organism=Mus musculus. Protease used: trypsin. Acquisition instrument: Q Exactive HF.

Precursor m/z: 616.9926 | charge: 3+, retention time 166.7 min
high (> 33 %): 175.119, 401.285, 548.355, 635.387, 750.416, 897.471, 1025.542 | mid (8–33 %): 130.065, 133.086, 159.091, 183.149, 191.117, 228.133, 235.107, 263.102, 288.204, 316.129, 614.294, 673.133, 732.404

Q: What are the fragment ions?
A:
175.119: y1 +R
288.204: y2 +L
401.285: y3 +L
548.355: y4 +F
635.387: y5 +S
750.416: y6 +D
897.471: y7 +F
1025.542: y9 +GA
228.133: b2 +LN
614.294: b5 +WEA
732.404: y6-H2O
235.107: internal-SF
263.102: internal-FD
316.129: internal-WE
159.091: imm W

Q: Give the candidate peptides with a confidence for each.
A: LNWEAPLGAFDSFLLR
P(correct): 0.99

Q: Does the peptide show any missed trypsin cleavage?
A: Missed cleavages: none.

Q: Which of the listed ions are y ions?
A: y1, y2, y3, y4, y5, y6, y7 and y9.

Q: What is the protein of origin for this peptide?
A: Tenascin XB (Tnxb, A0A5F8MPH8), residues 3785 to 3800; it is shared, with other genes numbering 1.